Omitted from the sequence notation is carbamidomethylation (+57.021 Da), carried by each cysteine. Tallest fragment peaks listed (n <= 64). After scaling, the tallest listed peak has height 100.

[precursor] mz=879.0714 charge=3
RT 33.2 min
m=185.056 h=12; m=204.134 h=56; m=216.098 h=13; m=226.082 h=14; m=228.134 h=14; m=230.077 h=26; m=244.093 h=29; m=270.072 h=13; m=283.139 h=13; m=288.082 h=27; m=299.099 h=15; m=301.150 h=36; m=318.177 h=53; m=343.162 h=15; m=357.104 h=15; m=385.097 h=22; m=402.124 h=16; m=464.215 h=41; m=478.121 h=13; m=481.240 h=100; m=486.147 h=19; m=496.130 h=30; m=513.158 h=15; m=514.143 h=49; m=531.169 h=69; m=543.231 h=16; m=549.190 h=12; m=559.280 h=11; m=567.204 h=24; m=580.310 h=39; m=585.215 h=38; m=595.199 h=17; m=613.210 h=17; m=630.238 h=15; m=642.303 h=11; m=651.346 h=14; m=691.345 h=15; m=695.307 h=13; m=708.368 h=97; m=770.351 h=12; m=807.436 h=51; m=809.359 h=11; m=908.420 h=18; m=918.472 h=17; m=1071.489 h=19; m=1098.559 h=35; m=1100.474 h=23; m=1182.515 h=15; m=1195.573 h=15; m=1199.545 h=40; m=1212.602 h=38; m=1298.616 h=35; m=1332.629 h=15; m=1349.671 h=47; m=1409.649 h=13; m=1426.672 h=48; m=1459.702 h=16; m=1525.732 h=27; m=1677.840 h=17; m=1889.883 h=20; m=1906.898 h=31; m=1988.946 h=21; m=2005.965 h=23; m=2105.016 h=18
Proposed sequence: GEMGVMGTPGQPGSPGPAGTPGLPGEKGD
Conf.: 0.60
Marked peaks:
  301.150 y3-H2O
  1098.559 y12
  1182.515 b13-NH3
  1195.573 y13
  1332.629 y15-NH3
  1349.671 y15

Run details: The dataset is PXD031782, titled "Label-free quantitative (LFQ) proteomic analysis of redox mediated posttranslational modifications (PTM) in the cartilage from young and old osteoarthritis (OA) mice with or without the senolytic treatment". Sample organism: Mus musculus. The study asks whether intra-articular senolytic treatment (UBX0101, a p53/MDM2 interaction inhibitor) changes oxidative post-translational modifications (advanced glycation and lipoxidation end products) and protein abundance in knee joint cartilage of young and aged mice with surgically induced osteoarthritis. Young (10 week) and aged (19 month) male mice received anterior cruciate ligament transection and then vehicle or UBX0101 injections, and cartilage proteins were analysed by label-free proteomics. The sample: strain: C57BL/6; material: knee joint cartilage; health: osteoarthritis (anterior cruciate ligament transection). The proteins underwent trypsin digestion. MS/MS acquired on Q Exactive HF.